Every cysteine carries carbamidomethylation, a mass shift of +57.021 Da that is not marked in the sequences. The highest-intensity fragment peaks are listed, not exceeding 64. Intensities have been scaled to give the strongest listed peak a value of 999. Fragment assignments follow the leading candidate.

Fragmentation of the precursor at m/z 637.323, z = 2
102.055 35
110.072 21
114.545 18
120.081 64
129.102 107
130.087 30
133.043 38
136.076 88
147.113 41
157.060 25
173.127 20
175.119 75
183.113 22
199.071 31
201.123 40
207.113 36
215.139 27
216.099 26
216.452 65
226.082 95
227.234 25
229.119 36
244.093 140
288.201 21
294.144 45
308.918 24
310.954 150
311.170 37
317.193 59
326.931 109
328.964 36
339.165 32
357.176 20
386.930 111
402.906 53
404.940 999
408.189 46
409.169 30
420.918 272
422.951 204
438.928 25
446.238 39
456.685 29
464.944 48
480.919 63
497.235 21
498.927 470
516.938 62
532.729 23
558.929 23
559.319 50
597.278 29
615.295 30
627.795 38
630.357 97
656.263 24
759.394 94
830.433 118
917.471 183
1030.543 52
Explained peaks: 175.119: y1 | 317.193: y3 | 446.238: y4 | 559.319: y5 | 630.357: y6 | 759.394: y7 | 830.433: y8 | 917.471: y9 | 1030.543: y10 | 244.093: b2 | 357.176: b3 | 226.082: b2-H2O | 339.165: b3-H2O | 497.235: b5-H2O | 102.055: a1 | 216.099: a2
Rank 1: ENLSAEALEAAR
Estimated confidence: almost certain
Molecular formula: C52H88N16O21; Share of listed intensity explained: 23%; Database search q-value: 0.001; Taxon: Anncaliia algerae; Stretches of unproven order: E1-N2

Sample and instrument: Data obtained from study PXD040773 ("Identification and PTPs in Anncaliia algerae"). The sample is from Anncaliia algerae. The study sought new polar tube proteins of the microsporidian Anncaliia algerae. Polar tubes were purified from germinated spores, and their proteins were extracted in three ways (total extract, SDS extract, and sequential SDS then DTT extract) and identified by LC-MS/MS. Conditions of this sample: material: purified polar tubes from germinated spores; extract: 2.5% SDS extract. The peptides result from digestion with trypsin. Mass spectrometer Q Exactive HF, fragmentation HCD.